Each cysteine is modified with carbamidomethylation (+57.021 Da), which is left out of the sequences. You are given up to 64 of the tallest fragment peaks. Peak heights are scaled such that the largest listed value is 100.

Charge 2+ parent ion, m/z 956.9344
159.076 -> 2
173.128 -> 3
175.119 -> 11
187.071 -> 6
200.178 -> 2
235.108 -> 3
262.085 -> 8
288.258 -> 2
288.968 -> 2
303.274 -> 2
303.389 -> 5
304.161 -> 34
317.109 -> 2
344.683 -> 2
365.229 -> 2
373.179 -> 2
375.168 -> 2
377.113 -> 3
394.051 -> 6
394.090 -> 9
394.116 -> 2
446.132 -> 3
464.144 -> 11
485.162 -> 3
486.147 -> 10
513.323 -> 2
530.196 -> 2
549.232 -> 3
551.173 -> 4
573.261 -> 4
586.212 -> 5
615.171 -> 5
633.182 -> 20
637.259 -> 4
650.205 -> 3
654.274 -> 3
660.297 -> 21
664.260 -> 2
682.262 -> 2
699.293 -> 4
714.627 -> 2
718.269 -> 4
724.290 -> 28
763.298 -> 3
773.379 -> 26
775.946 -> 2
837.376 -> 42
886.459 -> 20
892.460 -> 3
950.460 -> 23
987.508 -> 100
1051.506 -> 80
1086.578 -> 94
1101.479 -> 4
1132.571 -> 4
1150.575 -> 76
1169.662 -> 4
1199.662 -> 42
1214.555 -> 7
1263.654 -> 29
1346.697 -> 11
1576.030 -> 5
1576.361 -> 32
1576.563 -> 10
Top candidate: GESDNM[Oxidation]IVTILSAM[Oxidation]DER
Assignment confidence: 0.99
Formula: C76H129N21O32S2; Precursor error: -0.6 ppm; Bond coverage: 10 of 16; Protein: Eukaryotic translation initiation factor 5A (G4VDD2); Protein positions: 133-149; Order not shown by the fragments: G1-E2, S3-M6, A13-D15
Fragment annotation: 987.508 [y9-64], 1086.578 [y10-64], 1051.506 [y9], 1150.575 [y10], 1199.662 [y11-64], 837.376 [y7], 304.161 [y2], 1263.654 [y11], 724.290 [y6], 773.379 [y7-64], 950.460 [y8], 660.297 [y6-64], 886.459 [y8-64], 633.182 [b6-17], 1346.697 [y12-64], 175.119 [y1], 464.144 [int. SDNM[Oxidation]], 486.147 [b5-17], 262.085 [int. NM[Oxidation]], 187.071 [b2], 586.212 [b6-64], 573.261 [y5-64], 637.259 [y5], 699.293 [b7-64], 1132.571 [y10-18], 650.205 [b6], 485.162 [b5-18], 377.113 [int. DNM[Oxidation]], 763.298 [b7], 375.168 [int. NM[Oxidation]I], 317.109 [int. SDN], 159.076 [a2]

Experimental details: The biological material was derived from Schistosoma mansoni. Sample details: material: esophageal fragment of adult worm; time: adult, 45 days after mouse infection. enzyme=trypsin. Spectra from Q Exactive HF.